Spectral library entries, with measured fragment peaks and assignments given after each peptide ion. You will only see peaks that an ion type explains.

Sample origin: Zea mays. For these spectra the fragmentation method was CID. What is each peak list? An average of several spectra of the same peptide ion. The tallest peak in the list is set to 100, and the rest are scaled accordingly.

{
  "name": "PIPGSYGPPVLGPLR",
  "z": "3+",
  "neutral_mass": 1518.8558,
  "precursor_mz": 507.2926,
  "peakList": [[242.106, 5, "int(PGS)"], [385.247, 7, "y3"], [442.268, 41, "y4"], [452.236, 7, "b5"], [555.351, 59, "y5"], [644.332, 15, "a7"], [654.419, 27, "y6"], [672.323, 56, "b7"], [751.471, 100, "y7"], [848.525, 11, "y8"], [905.547, 15, "y9"], [1068.617, 4, "y10"]]
}
Estimated confidence: 99%

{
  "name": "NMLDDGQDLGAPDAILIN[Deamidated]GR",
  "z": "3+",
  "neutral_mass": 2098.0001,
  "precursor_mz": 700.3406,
  "peakList": [[347.163, 20, "y3"], [474.195, 4, "b4"], [485.269, 18, "y9 2+"], [485.764, 14, "y9 2+ 13C"], [510.281, 16, "int(PDAIL)"], [573.326, 59, "y5"], [686.412, 44, "y6"], [757.447, 42, "y7"], [872.474, 37, "y8"], [889.321, 37, "b8"], [969.525, 100, "y9"], [1097.579, 16, "y11"]]
}
Estimated confidence: 99%

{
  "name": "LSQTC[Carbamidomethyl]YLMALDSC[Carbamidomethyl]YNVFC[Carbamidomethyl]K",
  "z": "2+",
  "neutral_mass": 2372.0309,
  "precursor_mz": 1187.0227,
  "peakList": [[307.136, 31, "y2"], [454.204, 100, "y3"], [553.275, 36, "y4"], [572.240, 17, "b5-H2O"], [590.248, 41, "b5"], [667.317, 45, "y5"], [735.302, 38, "b6-H2O"], [754.316, 29, "y12 2+"], [848.386, 37, "b7-H2O"], [866.395, 95, "b7"], [980.420, 24, "b8-NH3"], [990.404, 34, "y7"], [997.431, 82, "b8"], [1077.440, 35, "y8"], [1178.002, 21, "precursor-H2O 2+"], [1181.559, 48, "b10"], [1192.456, 61, "y9"], [1305.545, 41, "y10"], [1376.581, 34, "y11"], [1507.624, 25, "y12"]]
}
Estimated confidence: 99%